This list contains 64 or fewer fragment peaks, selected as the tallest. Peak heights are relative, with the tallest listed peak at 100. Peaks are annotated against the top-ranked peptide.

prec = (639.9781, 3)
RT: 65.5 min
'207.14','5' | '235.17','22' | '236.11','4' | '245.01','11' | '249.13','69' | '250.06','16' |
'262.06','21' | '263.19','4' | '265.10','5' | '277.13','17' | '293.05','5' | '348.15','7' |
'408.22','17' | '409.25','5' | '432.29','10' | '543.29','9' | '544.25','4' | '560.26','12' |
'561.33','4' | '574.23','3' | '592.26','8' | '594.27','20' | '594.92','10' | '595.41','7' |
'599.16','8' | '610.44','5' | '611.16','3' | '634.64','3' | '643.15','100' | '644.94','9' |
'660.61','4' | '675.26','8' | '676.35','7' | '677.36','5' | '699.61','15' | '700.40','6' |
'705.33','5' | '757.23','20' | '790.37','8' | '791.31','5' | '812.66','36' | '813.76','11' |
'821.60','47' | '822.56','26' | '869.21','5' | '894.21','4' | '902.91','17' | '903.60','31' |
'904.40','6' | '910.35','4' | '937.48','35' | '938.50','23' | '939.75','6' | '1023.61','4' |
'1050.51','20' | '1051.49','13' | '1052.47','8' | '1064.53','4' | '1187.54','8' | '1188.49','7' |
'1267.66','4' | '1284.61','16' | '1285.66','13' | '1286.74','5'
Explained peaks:
262.06: y2 +DK
432.29: y4 +GI
560.26: y5 +Q
675.26: y6 +D
790.37: y7 +D
937.48: y8 +F
1050.51: y9 +L
1187.54: y10 +H
594.27: y10 2+
1284.61: y11 +P
643.15: y11 2+
699.61: y12 2+ +L
757.23: y13 2+ +D
821.60: y14 2+ +E
902.91: y15 2+ +Y
277.13: b2 +LY
245.01: y2-NH3
543.29: y5-NH3
812.66: y14-H2O 2+
249.13: a2
544.25: y5-NH3 iso1
561.33: y5 iso1
938.50: y8 iso1
1051.49: y9 iso1
1188.49: y10 iso1
1285.66: y11 iso1
Likeliest peptide: LYEDLPHLFDDQGIDK (0.99)
Monoisotopic mass: 1916.9156 Da | Error: -1.6 ppm | Intensity explained: 65% | Cleavages seen: 13 of 15 | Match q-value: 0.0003 | Neutral mass: 1916.912 Da | Cleavage: one end was not made by the enzyme | Residues whose order the peaks leave open: G13-I14, D15-K16

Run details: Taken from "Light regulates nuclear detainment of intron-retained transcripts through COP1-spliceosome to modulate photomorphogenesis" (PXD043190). Sample origin: Arabidopsis thaliana. enzyme=trypsin. The spectra come from Orbitrap Fusion, and fragmentation was by HCD. Low-resolution MS/MS; allow 0.5 m/z on fragment masses.